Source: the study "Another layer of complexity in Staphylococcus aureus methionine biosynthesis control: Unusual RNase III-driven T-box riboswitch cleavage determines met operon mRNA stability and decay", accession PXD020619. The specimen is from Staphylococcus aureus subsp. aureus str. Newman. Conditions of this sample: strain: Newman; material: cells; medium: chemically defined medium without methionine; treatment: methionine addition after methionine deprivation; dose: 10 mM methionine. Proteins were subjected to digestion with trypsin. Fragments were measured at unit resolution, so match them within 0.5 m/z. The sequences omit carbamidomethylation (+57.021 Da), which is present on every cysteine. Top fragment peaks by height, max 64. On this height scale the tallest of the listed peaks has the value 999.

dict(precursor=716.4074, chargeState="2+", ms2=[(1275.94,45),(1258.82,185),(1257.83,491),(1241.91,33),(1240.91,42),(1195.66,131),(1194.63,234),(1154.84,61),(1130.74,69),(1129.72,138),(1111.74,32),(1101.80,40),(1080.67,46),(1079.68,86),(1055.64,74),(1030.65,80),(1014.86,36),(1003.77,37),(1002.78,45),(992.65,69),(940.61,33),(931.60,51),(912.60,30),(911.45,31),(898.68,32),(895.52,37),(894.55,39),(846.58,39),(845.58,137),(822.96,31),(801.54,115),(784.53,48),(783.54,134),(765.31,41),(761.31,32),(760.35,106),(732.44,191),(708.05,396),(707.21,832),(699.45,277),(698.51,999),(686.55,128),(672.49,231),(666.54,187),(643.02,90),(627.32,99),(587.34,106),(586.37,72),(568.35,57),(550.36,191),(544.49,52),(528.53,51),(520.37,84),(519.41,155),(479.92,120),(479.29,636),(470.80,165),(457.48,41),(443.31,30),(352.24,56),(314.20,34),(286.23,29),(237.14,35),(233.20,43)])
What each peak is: 672.49 is y6, 801.54 is y7 +E, 479.29 is y8^2 +R, 586.37 is y10^2 +VD, 643.02 is y11^2 +L, 760.35 is b6, 931.60 is b8 +GN, 1030.65 is b9 +V, 1129.72 is b10 +V, 1257.83 is b11 +K, 286.23 is y2-17, 783.54 is y7-18, 940.61 is y8-17, 1055.64 is y9-17, 1111.74 is b10-18, 233.20 is a2, 732.44 is a6, 707.21 is prec-18^2, 761.31 is b6+i, 1130.74 is b10+i, 1258.82 is b11+i
Proposed sequence: FLVDREGNVVKR 99%
Modified residues: none; Molecular formula: C63H106N20O18; Theoretical neutral mass: 1430.7994 Da; Intensity explained: 44%; Backbone bonds with an ion: 9 of 11; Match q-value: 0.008; Species: Staphylococcus aureus; Precursor neutral mass: 1430.800 Da